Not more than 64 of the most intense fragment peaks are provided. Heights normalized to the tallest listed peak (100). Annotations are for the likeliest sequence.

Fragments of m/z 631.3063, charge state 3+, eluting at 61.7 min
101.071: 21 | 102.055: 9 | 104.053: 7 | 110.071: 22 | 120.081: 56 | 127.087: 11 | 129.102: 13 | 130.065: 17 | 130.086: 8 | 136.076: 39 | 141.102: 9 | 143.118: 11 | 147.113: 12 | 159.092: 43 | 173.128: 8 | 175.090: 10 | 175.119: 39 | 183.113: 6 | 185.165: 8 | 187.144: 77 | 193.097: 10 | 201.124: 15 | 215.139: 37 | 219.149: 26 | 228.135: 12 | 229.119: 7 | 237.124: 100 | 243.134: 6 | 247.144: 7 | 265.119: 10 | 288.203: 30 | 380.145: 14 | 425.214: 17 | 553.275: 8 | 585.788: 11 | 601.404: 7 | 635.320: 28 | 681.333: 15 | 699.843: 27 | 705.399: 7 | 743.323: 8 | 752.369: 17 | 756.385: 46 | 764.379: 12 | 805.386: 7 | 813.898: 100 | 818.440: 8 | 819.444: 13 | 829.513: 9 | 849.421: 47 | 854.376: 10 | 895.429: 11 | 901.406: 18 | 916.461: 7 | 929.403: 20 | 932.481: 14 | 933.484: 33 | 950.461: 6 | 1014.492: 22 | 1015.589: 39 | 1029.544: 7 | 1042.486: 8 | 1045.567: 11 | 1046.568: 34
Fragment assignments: {"y1 +K": 147.113, "y7": 764.379, "y8 +W": 950.461, "y12++": 681.333, "y1-H2O": 129.102, "y1-NH3": 130.086, "y3-H2O++": 159.092, "b8-NH3": 854.376, "a2": 175.090, "Imm-M": 104.053}
Hits:
- AMTINGPWAWSNIDTSK (prob. 0.60)

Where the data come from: Digested with trypsin. Fragmentation mode: HCD.